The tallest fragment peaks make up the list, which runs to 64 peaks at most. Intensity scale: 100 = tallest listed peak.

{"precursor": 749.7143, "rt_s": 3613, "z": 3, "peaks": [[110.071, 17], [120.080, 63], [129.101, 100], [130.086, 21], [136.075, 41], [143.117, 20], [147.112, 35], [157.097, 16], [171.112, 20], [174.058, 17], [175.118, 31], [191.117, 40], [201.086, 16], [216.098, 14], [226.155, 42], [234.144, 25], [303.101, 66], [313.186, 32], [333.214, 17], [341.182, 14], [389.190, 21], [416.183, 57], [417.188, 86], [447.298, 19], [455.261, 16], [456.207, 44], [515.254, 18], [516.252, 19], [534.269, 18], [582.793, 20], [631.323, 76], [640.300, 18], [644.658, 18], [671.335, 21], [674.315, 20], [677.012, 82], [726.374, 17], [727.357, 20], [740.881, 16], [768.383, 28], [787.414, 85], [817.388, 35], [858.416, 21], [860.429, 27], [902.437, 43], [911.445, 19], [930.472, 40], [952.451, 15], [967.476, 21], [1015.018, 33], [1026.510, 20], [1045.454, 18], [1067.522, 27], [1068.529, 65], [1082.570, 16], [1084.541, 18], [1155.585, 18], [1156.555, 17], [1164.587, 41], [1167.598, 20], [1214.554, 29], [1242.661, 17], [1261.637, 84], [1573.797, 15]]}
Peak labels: 110.071 is imm H, 120.080 is imm F, 129.101 is y1-H2O, 130.086 is y1-NH3, 136.075 is imm Y, 147.112 is y1, 191.117 is a2, 313.186 is int. PSK, 341.182 is int. PKD, 456.207 is int. PKDD, 534.269 is y9^2+, 582.793 is y10^2+, 631.323 is y11^2+, 644.658 is y17^3+, 674.315 is b6, 677.012 is y18^3+, 787.414 is y14^2+, 817.388 is y7, 902.437 is y16^2+, 930.472 is y8, 1015.018 is y18^2+, 1067.522 is y9, 1164.587 is y10, 1261.637 is y11, 1573.797 is y14
Peptide: AFPKDDPSKPPHLTAFMGYK - confident
Molecular formula: C105H155N25O28S | Intensity explained: 52% | Measured neutral mass: 2246.121 Da | Order not shown by the fragments: A1-F2, P7-K9, T14-Y19

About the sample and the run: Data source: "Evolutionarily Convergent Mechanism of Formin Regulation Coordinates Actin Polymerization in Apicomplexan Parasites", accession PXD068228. Source organism: Toxoplasma gondii ME49. Experimental condition: strain: ME49; extract: in-gel tryptic digest. The digesting enzyme was trypsin. The spectra were recorded on Orbitrap Eclipse.